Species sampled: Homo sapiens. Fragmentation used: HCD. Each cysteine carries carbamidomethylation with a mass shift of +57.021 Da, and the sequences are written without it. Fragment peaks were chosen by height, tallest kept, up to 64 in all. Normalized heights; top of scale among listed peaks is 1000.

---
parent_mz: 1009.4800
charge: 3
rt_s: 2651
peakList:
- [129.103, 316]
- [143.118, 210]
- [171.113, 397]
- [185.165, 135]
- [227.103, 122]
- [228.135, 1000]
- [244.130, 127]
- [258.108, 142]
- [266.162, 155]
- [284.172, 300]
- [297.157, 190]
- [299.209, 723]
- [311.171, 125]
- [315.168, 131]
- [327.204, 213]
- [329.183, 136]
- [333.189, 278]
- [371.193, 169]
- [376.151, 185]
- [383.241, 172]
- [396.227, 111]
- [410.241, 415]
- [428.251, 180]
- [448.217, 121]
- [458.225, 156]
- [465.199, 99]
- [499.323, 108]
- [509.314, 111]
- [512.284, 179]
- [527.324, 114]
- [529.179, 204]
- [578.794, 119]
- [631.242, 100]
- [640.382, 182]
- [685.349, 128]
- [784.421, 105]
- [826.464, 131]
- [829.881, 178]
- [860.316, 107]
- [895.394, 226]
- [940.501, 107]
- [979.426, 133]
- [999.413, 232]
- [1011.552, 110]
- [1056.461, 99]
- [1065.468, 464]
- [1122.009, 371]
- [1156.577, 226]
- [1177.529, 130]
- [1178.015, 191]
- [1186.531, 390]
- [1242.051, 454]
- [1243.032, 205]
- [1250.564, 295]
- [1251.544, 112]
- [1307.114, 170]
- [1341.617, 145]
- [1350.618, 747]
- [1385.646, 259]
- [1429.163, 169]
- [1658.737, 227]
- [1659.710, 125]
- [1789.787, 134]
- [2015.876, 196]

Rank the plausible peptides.
VAGVSLQELNPEMGTDNDSENWKEVHK (confidence 99%)

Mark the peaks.
y2 = 284.172, y3 = 383.241, y4 = 512.284, y5 = 640.382, y6 = 826.464, y7 = 940.501, y9 = 1156.577, y9(2+) = 578.794, y11 = 1385.646, y14 = 1658.737, y14(2+) = 829.881, y15 = 1789.787, y15(2+) = 895.394, y17 = 2015.876, y18(2+) = 1065.468, y19(2+) = 1122.009, y20(2+) = 1186.531, y21(2+) = 1250.564, y22(2+) = 1307.114, y23(2+) = 1350.618, b2 = 171.113, b3 = 228.135, b4 = 327.204, b6 = 527.324, b8 = 784.421, b10 = 1011.552, y1-H2O = 129.103, y2-H2O = 266.162, y18-H2O(2+) = 1056.461, y20-H2O(2+) = 1177.529, y20-NH3(2+) = 1178.015, y21-NH3(2+) = 1242.051, y23-H2O(2+) = 1341.617, b5-H2O = 396.227, b6-H2O = 509.314, a2 = 143.118, a4 = 299.209, a6 = 499.323, internal-PE = 227.103, internal-GVS = 244.130, internal-QE = 258.108, internal-SLQ-H2O = 311.171, internal-AGVS = 315.168, internal-SLQ = 329.183, internal-LQE = 371.193, internal-VSLQ = 428.251, internal-SLQE = 458.225, internal-PEMGTD = 631.242